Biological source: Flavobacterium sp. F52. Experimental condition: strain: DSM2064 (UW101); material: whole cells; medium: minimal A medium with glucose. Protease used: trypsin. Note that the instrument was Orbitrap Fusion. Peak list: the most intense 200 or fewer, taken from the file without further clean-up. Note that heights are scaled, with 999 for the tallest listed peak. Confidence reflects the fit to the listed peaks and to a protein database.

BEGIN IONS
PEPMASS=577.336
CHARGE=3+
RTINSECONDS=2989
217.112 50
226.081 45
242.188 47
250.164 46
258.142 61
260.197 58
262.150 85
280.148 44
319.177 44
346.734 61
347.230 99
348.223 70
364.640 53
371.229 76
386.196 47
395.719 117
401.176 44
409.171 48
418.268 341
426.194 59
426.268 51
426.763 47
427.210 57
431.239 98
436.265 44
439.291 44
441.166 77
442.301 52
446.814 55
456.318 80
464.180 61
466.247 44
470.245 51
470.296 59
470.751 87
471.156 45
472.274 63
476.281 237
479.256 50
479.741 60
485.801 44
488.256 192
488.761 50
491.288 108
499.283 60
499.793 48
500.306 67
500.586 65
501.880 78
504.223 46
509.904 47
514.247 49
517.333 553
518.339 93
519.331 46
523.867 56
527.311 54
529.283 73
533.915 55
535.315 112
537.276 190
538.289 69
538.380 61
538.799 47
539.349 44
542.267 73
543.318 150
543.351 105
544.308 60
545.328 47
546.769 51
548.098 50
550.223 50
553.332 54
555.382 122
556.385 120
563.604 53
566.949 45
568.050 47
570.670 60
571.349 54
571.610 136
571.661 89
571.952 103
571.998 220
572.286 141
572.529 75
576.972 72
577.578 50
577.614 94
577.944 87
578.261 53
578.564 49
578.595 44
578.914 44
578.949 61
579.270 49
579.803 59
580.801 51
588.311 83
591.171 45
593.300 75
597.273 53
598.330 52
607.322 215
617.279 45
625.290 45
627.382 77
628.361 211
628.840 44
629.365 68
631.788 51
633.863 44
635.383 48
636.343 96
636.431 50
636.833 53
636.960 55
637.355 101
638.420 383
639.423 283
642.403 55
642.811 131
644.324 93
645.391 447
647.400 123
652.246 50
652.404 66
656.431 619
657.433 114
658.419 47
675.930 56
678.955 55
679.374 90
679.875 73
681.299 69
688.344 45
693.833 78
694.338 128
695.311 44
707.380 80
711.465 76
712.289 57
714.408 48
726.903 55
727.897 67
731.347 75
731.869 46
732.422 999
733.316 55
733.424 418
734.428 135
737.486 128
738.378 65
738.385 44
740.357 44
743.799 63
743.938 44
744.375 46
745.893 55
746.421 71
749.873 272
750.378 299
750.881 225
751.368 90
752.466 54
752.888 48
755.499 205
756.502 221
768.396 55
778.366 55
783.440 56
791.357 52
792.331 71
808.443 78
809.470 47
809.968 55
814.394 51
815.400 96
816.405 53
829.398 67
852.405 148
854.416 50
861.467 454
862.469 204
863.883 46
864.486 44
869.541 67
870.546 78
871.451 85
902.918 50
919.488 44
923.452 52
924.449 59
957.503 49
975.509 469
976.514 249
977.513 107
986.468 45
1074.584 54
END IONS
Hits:
1. LKLTVTVNESQVASLK | 0.99
Molecular formula: C76H136N20O25
Share of listed intensity explained: 46%
Bond coverage: 12 of 15
Ions assigned: 242.188 [b2], 250.164 [y5-H2O++], 258.142 [int(VAS)], 260.197 [y2], 347.230 [y3], 371.229 [int(VASL)], 418.268 [y4], 426.268 [b8-H2O++], 426.763 [b8-NH3++], 431.239 [y8++], 439.291 [b4-NH3], 442.301 [int(KLTV)], 456.318 [b4], 479.256 [y9-H2O++], 479.741 [y9-NH3++], 488.256 [y9++], 488.761 [y9++ iso1], 491.288 [b9-NH3++], 499.793 [b9++], 500.306 [y5-NH3], 517.333 [y5], 518.339 [y5 iso1], 529.283 [y10-NH3++], 543.318 [b10++], 555.382 [b5], 571.661 [precursor-NH3+++], 579.803 [y11-NH3++], 588.311 [y11++], 598.330 [b11-H2O++], 627.382 [y6-H2O], 628.361 [y6-NH3], 628.840 [y12-H2O++], 629.365 [y6-NH3 iso1], 638.420 [b6-H2O], 639.423 [b6-H2O iso1], 645.391 [y6], 656.431 [b6], 657.433 [b6 iso1], 679.374 [y13-H2O++], 679.875 [y13-H2O++ iso1], 714.408 [y7-H2O], 726.903 [b14-H2O++], 732.422 [y7], 733.424 [y7 iso1], 734.428 [y7 iso2], 737.486 [b7-H2O], 755.499 [b7], 783.440 [b15-H2O++], 861.467 [y8], 862.469 [y8 iso1], 869.541 [b8], 957.503 [y9-H2O], 975.509 [y9], 976.514 [y9 iso1], 977.513 [y9 iso2], 1074.584 [y10]
Probably co-isolated: AHGASLVATANMMLTSR [z=3] - 262.150 [y2], 476.281 [y4], 537.276 [b6], 607.322 [y5], 636.343 [b7], 707.380 [b8], 852.405 [y7]